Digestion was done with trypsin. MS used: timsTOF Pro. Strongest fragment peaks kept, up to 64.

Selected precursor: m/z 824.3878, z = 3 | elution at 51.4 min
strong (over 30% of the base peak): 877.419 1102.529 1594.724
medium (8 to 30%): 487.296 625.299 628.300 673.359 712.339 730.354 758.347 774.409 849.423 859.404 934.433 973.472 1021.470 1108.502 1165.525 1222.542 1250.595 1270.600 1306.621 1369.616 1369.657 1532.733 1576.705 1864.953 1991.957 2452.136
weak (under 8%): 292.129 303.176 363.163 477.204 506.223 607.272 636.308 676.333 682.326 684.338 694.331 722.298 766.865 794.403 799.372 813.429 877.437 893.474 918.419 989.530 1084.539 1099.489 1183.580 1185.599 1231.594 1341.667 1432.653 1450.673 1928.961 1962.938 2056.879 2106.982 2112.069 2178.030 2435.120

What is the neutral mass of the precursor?
Evaluating 3 × (m/z − 1.00728) gives 2470.142 Da.

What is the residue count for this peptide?
It contains 22 residues.

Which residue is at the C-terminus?
R, arginine.

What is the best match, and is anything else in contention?
M(ox)RPVETFPQFGGSSC(cam)TGEAIQR (firm, 99%)

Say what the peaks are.
303.176 y2 | 487.296 y4 | 625.299 b10²⁺ | 673.359 y6 | 682.326 b12²⁺ | 712.339 b6-H2O | 730.354 b6 | 774.409 y7 | 849.423 a7 | 859.404 b7-H2O | 877.419 b7 | 934.433 y8 | 1021.470 y9 | 1102.529 b9 | 1108.502 y10 | 1165.525 y11 | 1185.599 b10-CH4SO | 1222.542 y12 | 1231.594 b10-H2O | 1306.621 b11 | 1369.616 y13 | 1432.653 b13-H2O | 1450.673 b13 | 1576.705 y15-H2O | 1594.724 y15
Probable second peptide in the scan: YQANPPKPTDASVYLTDTPDM(ox)K (3+, m/z 823.39): 292.129 b2 | 363.163 b3 | 477.204 b4 | 506.223 y4 | 607.272 y5 | 722.298 y6 | 1099.489 y9 | 1270.600 b12 | 1532.733 b14 | 1962.938 b18 | 1991.957 y18